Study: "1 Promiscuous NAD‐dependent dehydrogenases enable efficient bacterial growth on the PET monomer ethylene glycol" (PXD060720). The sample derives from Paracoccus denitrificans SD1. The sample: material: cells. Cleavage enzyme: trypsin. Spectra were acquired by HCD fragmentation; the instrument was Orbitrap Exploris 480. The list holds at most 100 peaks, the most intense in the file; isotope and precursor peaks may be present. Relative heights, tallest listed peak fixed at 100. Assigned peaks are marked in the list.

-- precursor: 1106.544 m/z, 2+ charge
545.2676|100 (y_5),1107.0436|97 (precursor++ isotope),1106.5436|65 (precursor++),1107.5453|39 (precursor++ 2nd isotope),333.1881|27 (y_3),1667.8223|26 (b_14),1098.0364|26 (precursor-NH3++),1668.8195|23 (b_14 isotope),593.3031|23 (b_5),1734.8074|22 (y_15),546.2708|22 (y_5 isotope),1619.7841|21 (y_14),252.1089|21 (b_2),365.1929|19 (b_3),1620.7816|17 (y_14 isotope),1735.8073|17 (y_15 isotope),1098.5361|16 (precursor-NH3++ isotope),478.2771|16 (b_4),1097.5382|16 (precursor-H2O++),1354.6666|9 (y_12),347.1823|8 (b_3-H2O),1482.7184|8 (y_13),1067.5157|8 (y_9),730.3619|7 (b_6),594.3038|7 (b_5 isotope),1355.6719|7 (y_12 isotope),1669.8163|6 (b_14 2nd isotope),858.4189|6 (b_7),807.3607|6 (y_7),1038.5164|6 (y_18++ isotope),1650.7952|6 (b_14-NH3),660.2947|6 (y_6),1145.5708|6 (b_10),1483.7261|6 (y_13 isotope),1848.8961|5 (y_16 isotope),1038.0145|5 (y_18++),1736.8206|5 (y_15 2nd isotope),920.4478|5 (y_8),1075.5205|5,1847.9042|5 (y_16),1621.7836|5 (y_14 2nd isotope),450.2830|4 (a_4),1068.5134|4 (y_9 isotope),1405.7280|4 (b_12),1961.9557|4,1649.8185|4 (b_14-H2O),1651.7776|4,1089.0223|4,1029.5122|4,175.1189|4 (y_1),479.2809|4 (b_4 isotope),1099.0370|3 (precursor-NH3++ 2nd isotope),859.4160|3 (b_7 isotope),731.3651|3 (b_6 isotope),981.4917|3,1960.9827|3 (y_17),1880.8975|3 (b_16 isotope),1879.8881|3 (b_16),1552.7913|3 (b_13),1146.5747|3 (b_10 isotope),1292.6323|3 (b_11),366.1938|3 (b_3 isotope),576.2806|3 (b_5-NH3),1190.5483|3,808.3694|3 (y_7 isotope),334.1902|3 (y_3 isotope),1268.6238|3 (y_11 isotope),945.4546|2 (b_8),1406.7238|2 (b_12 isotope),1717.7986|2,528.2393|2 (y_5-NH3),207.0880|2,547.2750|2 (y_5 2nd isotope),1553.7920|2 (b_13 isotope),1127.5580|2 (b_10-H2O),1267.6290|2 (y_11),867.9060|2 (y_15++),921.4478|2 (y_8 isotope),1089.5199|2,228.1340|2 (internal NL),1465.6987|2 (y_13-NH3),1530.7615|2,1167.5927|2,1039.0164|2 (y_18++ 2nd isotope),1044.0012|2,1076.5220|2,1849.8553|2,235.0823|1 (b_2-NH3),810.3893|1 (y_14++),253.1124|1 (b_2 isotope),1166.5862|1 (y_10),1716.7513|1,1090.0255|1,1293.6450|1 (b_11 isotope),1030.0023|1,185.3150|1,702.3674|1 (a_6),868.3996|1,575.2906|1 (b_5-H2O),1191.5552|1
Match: HNLIN(deam)HQSTVFLFDPDTGR
Confidence: secure, 99%
Alternative assignments: n/a
Modified residues: deamidation on N5 | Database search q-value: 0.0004 | From protein: Iminosuccinate reductase (bhcD, A1B8Z0) | Residues: 78-96